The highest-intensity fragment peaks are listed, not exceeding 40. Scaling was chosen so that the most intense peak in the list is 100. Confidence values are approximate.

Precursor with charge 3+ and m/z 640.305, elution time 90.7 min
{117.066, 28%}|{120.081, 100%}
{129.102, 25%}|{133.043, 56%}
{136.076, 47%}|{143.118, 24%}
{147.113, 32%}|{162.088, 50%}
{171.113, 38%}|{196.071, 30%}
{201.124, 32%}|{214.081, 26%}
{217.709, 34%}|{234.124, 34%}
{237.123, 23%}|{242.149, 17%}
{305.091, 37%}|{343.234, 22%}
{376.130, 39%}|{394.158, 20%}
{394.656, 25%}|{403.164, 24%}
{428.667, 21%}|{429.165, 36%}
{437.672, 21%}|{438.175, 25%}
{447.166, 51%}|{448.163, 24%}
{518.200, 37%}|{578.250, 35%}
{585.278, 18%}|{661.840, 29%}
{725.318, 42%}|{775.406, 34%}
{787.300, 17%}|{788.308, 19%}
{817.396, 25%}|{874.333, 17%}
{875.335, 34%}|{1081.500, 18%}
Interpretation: (cam)-RGFC(cam)FITYTDEEPVK [long shot]
Ion assignments:
{117.066, 28%} "none"|{120.081, 100%} "imm F"
{129.102, 25%} "y1-H2O"|{133.043, 56%} "imm C(cam)"
{136.076, 47%} "imm Y"|{143.118, 24%} "none"
{147.113, 32%} "y1"|{162.088, 50%} "none"
{171.113, 38%} "none"|{196.071, 30%} "none"
{201.124, 32%} "none"|{214.081, 26%} "none"
{217.709, 34%} "none"|{234.124, 34%} "none"
{237.123, 23%} "none"|{242.149, 17%} "none"
{305.091, 37%} "none"|{343.234, 22%} "y3"
{376.130, 39%} "none"|{394.158, 20%} "none"
{394.656, 25%} "none"|{403.164, 24%} "none"
{428.667, 21%} "none"|{429.165, 36%} "none"
{437.672, 21%} "none"|{438.175, 25%} "none"
{447.166, 51%} "none"|{448.163, 24%} "none"
{518.200, 37%} "none"|{578.250, 35%} "b4"
{585.278, 18%} "none"|{661.840, 29%} "none"
{725.318, 42%} "b5"|{775.406, 34%} "none"
{787.300, 17%} "none"|{788.308, 19%} "none"
{817.396, 25%} "y7"|{874.333, 17%} "none"
{875.335, 34%} "none"|{1081.500, 18%} "y9"

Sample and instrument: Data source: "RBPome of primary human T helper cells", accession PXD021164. Organism of origin: Homo sapiens. Conditions of this sample: material: CD4+ T helper cells (TH0 culture); treatment: UV crosslinking; extract: oligo-dT RNA interactome capture eluate, RNase treated. The protein sample was treated with trypsin for digestion. The measurements used Q Exactive HF as the mass spectrometer and HCD for fragmentation.